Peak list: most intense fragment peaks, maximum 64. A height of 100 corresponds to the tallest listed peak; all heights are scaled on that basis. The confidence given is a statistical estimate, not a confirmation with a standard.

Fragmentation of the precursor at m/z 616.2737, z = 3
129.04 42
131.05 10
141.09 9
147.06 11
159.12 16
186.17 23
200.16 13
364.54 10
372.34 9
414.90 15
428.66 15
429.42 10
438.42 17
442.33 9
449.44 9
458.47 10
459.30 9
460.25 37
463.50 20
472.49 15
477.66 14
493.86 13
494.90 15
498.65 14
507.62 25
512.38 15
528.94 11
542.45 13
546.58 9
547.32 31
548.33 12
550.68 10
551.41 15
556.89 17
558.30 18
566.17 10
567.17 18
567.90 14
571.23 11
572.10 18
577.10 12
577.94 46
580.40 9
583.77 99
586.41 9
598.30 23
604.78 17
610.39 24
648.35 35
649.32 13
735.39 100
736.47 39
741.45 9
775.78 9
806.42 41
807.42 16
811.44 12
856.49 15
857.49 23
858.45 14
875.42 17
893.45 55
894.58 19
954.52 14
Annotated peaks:
129.04: y1-H2O
147.06: y1
186.17: b2
442.33: b8^2+ or y4-H2O
460.25: y4
472.49: b10-H3PO4^2+
477.66: b9^2+
512.38: b5-H3PO4 or b10-H2O^2+
547.32: y5
548.33: y5 iso1
551.41: b12-H3PO4^2+
556.89: b11^2+
583.77: precursor-H3PO4^3+
648.35: y6
649.32: y6 iso1
735.39: y7
736.47: y7 iso1
806.42: y8
807.42: y8 iso1
856.49: b9-H3PO4
893.45: y9
894.58: y9 iso1
954.52: b9
Ranking:
* KGS(ph)KEESGASASTSPSEK [medium, 70%]
* KGSKEES(ph)GASASTSPSEK [very low, 25%]
Positional isomers that this scan does not fully resolve.
Source protein: OTU domain-containing protein 7A (OTUD7A, Q8TE49); Measured neutral mass: 1845.799 Da

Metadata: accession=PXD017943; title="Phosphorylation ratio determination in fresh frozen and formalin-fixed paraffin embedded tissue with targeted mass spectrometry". Species sampled: Homo sapiens. The sample: material: fresh frozen brain tissue; clinical group: normal brain. Measurements were performed with Orbitrap Fusion Lumos as the instrument. Expect fragment mass errors of up to 0.5 m/z.